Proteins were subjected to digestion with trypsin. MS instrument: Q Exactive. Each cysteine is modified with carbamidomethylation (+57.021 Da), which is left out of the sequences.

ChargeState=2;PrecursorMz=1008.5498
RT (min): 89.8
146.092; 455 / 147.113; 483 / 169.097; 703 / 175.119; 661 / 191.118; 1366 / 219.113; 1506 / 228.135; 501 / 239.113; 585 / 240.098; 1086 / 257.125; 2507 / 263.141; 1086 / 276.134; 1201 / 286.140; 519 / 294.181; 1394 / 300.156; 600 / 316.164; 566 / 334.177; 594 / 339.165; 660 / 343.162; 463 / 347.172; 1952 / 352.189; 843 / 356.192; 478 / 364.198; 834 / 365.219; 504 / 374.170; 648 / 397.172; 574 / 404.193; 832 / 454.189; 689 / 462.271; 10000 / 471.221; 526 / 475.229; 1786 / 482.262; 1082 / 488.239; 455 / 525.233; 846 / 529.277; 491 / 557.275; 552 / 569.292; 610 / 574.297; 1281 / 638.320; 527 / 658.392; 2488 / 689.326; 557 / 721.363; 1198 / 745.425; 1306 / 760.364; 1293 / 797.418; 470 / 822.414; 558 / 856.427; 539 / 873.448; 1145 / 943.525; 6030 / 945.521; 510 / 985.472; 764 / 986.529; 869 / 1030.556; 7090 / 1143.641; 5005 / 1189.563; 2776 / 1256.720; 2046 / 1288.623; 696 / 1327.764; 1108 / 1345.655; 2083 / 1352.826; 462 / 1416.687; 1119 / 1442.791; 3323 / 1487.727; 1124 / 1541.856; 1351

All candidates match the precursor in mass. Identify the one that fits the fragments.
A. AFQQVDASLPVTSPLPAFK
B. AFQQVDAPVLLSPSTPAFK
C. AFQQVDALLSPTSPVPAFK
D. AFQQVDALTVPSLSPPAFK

Candidate C.

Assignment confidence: 90%
Fragment ions: [(147.113, "y1"), (169.097, "internal-PA"), (191.118, "a2"), (219.113, "b2"), (228.135, "internal-QV"), (257.125, "internal-QQ"), (276.134, "internal-FQ"), (286.140, "internal-VDA"), (294.181, "y2"), (300.156, "internal-DAL"), (316.164, "internal-PAF"), (343.162, "internal-QVD"), (347.172, "b3"), (356.192, "internal-QQV"), (365.219, "y3"), (404.193, "internal-FQQ"), (462.271, "y4"), (471.221, "internal-QQVD"), (475.229, "b4"), (482.262, "internal-PTSPV"), (557.275, "b5-NH3"), (574.297, "b5"), (658.392, "y6"), (689.326, "b6"), (745.425, "y7"), (760.364, "b7"), (856.427, "b8-NH3"), (873.448, "b8"), (943.525, "y9"), (986.529, "b9"), (1030.556, "y10"), (1143.641, "y11"), (1256.720, "y12"), (1327.764, "y13"), (1442.791, "y14"), (1541.856, "y15")]
Likely co-fragmented peptide: ITDSLAAGVGFYTPFGASSR, charge 2, m/z 1009.01; its peaks: y1 175.119, y7 721.363, y8 822.414, y9 985.472, y11 1189.563, y13 1345.655, y14 1416.687, y15 1487.727